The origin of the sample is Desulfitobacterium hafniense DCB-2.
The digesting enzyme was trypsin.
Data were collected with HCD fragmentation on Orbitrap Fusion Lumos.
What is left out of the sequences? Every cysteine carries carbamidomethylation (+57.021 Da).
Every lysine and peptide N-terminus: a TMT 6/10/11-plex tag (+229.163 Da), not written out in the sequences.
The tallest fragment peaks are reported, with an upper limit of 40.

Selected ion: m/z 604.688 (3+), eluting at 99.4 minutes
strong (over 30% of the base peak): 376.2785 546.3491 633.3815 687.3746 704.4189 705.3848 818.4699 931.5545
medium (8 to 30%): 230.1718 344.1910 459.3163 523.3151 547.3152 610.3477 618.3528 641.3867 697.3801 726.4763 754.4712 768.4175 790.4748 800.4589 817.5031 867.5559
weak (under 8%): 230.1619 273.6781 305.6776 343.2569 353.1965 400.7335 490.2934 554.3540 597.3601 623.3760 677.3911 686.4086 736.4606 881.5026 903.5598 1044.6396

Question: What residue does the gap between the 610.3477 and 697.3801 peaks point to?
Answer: They sit 87.0324 apart, and that matches serine (S) (residue mass 87.0320).

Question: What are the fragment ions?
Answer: 230.1718 (tag ion) | 273.6781 (y3-CH4SO++) | 305.6776 (y3++) | 343.2569 (b1) | 376.2785 (y1) | 459.3163 (y2-CH4SO) | 490.2934 (b2) | 523.3151 (y2) | 546.3491 (y3-CH4SO) | 547.3152 (b3) | 554.3540 (b4-CH4SO) | 610.3477 (y3) | 618.3528 (b4) | 633.3815 (y10++) | 641.3867 (b5-CH4SO) | 677.3911 (a5) | 687.3746 (b5-H2O) | 697.3801 (y4) | 704.4189 (y5-CH4SO) | 705.3848 (b5) | 754.4712 (b6-CH4SO) | 768.4175 (y5) | 790.4748 (a6) | 800.4589 (b6-H2O) | 817.5031 (y6-CH4SO) | 818.4699 (b6) | 867.5559 (b7-CH4SO) | 881.5026 (y6) | 903.5598 (a7) | 931.5545 (b7) | 1044.6396 (b8)

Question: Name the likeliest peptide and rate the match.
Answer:
- LM[Oxidation]GASLLLASSM[Oxidation]K - firm, 99%